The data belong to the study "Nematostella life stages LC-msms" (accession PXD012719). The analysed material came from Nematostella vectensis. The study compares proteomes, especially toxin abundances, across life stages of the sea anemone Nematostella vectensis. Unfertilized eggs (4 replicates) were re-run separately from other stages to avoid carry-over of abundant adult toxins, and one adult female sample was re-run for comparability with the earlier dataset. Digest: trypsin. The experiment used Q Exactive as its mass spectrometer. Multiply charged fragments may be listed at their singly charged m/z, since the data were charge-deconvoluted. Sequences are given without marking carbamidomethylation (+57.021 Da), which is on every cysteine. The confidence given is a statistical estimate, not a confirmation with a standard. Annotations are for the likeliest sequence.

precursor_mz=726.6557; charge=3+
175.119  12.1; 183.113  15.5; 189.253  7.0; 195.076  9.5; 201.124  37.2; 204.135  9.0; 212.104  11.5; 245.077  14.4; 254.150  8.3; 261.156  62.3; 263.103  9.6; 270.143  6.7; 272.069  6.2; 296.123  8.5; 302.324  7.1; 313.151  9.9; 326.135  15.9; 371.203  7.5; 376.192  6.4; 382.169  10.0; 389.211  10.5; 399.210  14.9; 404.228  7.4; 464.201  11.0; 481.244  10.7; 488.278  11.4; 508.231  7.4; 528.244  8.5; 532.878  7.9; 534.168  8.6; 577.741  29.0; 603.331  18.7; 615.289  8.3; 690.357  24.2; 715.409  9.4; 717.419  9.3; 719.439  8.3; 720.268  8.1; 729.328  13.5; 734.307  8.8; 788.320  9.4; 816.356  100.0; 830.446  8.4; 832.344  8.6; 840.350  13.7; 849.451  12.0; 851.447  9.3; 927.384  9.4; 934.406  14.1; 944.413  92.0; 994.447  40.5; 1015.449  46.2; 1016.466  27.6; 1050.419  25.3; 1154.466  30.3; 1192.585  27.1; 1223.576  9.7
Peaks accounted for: 175.119 (y1), 399.210 (y3), 528.244 (y4), 615.289 (y5), 729.328 (y6), 816.356 (y7), 944.413 (y8), 1015.449 (y9), 508.231 (y9^2), 840.350 (y14^2), 212.104 (b2), 313.151 (b3), 788.320 (b7), 1050.419 (b9), 927.384 (y8-NH3), 464.201 (y8-NH3^2), 195.076 (b2-NH3), 296.123 (b3-NH3), 382.169 (b4-H2O), 481.244 (b5-H2O), 263.103 (int. FD)
First choice: NPTSVECFDLAQSNSEHSR [almost certain, 99%]
PTMs: only the fixed ones
Elemental formula: C88H136N28O35S
Calculated mass: 2176.9444 Da
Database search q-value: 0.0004
Protein's organism: Nematostella vectensis
Measured neutral mass: 2176.945 Da